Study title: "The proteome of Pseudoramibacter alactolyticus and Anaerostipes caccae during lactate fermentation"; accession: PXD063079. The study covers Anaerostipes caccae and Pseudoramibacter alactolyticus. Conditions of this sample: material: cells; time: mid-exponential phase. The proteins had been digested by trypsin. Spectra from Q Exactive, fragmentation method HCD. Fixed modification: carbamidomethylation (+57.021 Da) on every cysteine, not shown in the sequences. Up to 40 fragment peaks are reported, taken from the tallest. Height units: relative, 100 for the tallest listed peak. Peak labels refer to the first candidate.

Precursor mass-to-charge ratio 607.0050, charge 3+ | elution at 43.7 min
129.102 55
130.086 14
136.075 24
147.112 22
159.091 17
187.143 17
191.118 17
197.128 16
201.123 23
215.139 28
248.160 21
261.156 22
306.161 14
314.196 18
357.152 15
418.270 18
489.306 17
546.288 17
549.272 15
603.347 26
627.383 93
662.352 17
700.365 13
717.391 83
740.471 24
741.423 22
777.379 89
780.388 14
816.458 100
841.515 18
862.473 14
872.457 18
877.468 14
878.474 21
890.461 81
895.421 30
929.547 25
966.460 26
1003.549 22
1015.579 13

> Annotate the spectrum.
147.112 is y1 +K | 248.160 is y2 +T | 418.270 is y4 +GI | 489.306 is y5 +A | 603.347 is y6 +N | 717.391 is y7 +N | 816.458 is y8 +V | 929.547 is y9 +L | 549.272 is b5 | 662.352 is b6 +I | 777.379 is b7 +D | 890.461 is b8 +I | 1003.549 is b9 +L | 129.102 is y1-H2O | 130.086 is y1-NH3 | 201.123 is y4-NH3^2+ | 700.365 is y7-NH3 | 872.457 is b8-H2O | 862.473 is a8 | 187.143 is internal IT-CO | 197.128 is internal IT-H2O | 215.139 is internal IT | 357.152 is internal NNAG

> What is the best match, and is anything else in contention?
KEFGSIDILVNNAGITK, 99%

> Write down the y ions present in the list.
y1, y2, y4, y5, y6, y7, y8 and y9.

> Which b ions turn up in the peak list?
b5, b6, b7, b8 and b9.

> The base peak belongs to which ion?
The annotation at m/z 816.458 is y8, which stands for the last 8 residues (VNNAGITK), charge 1+.